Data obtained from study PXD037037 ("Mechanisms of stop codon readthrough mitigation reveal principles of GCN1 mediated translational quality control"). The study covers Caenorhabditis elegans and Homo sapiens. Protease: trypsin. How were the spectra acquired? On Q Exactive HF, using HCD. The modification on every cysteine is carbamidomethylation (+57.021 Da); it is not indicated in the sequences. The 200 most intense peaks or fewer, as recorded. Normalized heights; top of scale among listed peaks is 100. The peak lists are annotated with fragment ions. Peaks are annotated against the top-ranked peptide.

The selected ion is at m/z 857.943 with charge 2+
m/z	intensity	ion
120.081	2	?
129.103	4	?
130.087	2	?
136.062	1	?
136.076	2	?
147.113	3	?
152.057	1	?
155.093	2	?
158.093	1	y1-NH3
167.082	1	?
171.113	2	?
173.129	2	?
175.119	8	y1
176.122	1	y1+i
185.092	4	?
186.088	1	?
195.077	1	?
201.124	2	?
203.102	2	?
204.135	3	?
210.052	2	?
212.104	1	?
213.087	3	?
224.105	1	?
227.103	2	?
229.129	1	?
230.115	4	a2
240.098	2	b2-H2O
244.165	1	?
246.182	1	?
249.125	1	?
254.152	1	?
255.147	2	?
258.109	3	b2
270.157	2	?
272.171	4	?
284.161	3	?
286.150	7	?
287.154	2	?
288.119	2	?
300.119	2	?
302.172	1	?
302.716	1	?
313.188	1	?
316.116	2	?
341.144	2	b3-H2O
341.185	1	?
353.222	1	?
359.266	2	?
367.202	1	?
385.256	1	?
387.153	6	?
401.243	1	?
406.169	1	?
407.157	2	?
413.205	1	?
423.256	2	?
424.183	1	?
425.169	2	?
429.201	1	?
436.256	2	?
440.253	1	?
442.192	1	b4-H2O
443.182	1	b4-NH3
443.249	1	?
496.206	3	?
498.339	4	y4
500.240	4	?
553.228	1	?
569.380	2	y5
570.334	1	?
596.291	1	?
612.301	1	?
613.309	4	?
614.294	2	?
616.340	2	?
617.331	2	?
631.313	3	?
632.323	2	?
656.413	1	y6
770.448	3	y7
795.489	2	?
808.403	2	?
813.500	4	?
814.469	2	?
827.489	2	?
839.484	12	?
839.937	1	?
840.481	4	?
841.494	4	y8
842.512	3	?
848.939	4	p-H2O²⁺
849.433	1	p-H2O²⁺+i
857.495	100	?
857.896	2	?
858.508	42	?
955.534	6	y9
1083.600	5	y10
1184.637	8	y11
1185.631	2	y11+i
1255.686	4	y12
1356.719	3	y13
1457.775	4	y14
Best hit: QETTATQNANSAPLLR
Certainty: firm, 99%
Other candidates: -
Formula: C70H119N23O27 | Theoretical neutral mass: 1713.8646 Da | Matched intensity: 20% | Cleavages seen: 12 of 15 | Source protein: HMG box domain-containing protein (swsn-3, Q9BL39) | Species: Caenorhabditis elegans | Residues the ladder does not order: Q1-E2, P13-L15